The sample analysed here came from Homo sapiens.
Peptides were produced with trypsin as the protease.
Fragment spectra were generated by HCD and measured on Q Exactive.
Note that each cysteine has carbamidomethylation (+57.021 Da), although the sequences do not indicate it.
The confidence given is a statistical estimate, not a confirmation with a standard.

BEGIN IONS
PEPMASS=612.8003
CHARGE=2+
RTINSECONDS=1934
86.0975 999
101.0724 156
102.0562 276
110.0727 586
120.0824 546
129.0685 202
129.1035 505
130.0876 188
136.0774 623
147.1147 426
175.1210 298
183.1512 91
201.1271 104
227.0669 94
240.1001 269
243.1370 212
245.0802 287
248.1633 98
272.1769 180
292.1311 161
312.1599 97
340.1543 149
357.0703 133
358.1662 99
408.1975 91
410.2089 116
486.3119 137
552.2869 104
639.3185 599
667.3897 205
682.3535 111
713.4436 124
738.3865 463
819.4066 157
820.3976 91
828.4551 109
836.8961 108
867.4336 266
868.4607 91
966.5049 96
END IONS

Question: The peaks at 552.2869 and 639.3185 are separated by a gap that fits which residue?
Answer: Observed 87.0316, residue mass 87.0320, matched to serine (S).

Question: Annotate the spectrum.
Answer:
m/z 86.0975: imm L/I
m/z 102.0562: a1
m/z 120.0824: imm F
m/z 175.1210: y1
m/z 227.0669: b2-H2O
m/z 243.1370: int(LE)
m/z 245.0802: b2
m/z 340.1543: b3-H2O
m/z 358.1662: b3
m/z 552.2869: y4
m/z 639.3185: y5
m/z 738.3865: y6
m/z 867.4336: y7

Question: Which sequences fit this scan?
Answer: EDLEVSTFER
Confidence in the match: 99%

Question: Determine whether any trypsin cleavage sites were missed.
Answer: None present.

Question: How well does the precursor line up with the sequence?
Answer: Calculated m/z 612.7908 implies an error of +15.5 ppm.